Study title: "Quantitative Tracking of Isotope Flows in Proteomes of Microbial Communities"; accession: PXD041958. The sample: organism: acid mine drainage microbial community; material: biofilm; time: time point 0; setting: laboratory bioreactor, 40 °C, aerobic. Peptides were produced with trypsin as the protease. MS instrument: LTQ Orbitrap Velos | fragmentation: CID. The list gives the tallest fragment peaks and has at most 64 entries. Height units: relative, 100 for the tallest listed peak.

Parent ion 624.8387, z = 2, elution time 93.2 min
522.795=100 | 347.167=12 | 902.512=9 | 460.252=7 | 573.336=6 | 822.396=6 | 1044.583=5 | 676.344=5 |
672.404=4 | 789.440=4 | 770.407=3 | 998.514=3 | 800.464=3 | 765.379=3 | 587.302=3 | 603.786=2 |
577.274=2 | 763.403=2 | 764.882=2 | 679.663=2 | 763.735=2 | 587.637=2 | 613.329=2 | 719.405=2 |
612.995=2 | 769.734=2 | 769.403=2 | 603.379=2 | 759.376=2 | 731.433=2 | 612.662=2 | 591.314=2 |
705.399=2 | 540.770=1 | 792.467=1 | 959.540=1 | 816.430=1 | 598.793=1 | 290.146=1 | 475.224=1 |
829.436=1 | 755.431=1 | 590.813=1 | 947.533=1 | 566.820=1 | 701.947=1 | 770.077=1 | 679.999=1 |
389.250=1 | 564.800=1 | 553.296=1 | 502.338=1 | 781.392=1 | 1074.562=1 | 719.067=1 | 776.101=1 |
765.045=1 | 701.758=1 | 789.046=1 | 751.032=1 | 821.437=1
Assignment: GFPFQVILGDR, firm, 99%
Chemical formula: C59H89N15O15 | Share of listed intensity explained: 66% | Precursor neutral mass: 1247.663 Da | Residues whose order the peaks leave open: G1-F2
Peak labels: y(2) (290.15), y(3) (347.17), y(4) (460.25), y(5) (573.34), y(6) (672.40), y(7) (800.46), y(8) (947.53), y(9) (1044.58), y(9) 2+ (522.80), b(5) (577.27), b(6) (676.34), b(8) (902.51), b(9) (959.54), b(10) (1074.56)